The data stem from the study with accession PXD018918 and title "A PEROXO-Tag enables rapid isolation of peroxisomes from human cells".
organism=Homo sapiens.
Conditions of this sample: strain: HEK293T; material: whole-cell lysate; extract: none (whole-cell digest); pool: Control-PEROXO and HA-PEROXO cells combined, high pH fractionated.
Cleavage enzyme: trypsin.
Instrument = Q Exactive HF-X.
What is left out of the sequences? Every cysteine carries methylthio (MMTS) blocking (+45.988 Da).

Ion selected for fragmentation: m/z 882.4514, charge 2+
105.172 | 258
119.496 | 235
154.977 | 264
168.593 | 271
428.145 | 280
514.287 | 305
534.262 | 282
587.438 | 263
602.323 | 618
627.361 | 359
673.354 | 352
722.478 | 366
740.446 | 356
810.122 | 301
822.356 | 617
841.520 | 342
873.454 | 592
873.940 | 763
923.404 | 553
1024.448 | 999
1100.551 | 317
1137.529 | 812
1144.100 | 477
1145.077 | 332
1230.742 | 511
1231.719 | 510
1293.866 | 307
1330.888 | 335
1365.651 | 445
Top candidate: LTAIDILTTCAADIQR
How sure: 99%
Elemental formula: C74H130N20O25S2
Calculated mass: 1762.8957 Da
Precursor error: -4.2 ppm
Matched intensity: 55%
Bond coverage: 8 of 15
Protein match: U5 small nuclear ribonucleoprotein 200 kDa helicase (SNRNP200, O75643)
Residues: 1571-1586
Protein's organism: Homo sapiens
Precursor neutral mass: 1762.888 Da
Order not fixed by the main ion series: L1-I4, A12-R16
Labelled peaks: 1024.448 -> y9, 1137.529 -> y10, 873.940 -> prec-NH3++, 602.323 -> y5, 822.356 -> y7, 873.454 -> prec-H2O++, 923.404 -> y8, 1365.651 -> y12, 627.361 -> b6, 740.446 -> b7, 673.354 -> y6, 514.287 -> b5